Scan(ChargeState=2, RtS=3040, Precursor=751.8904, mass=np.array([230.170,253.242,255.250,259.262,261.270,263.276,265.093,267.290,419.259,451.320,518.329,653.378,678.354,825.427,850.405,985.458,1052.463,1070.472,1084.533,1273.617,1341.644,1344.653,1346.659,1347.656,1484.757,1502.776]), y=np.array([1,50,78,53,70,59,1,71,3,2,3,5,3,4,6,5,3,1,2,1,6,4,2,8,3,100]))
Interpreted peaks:
451.320 → y1 +K(tmtpro)
653.378 → y3 +SD
825.427 → y5 +GD
985.458 → y6 +C(cam)
1084.533 → y7 +V
419.259 → b1 +(tmtpro)-N
518.329 → b2 +V
678.354 → b3 +C(cam)
850.405 → b5 +GD
1052.463 → b7 +SD
1502.776 → prec
Likeliest peptide: (tmtpro)-NVC(cam)GDSDK(tmtpro)
P(correct): 0.90
Also possible: none
Modified residues: a TMTpro tag on the N-terminus, carbamidomethylation on C3 and a TMTpro tag on K8; Neutral mass: 1501.766 Da; Stretches of unproven order: G4-D5, S6-D7

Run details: The sample was obtained from Cricetulus griseus. Sample conditions: run type: fraction series; strain: CHO-K1 GS; material: cells; extract: tryptic peptides, high pH reversed-phase fraction; fraction: fraction 2. Proteolytic enzyme: trypsin. Data acquired on timsTOF Pro.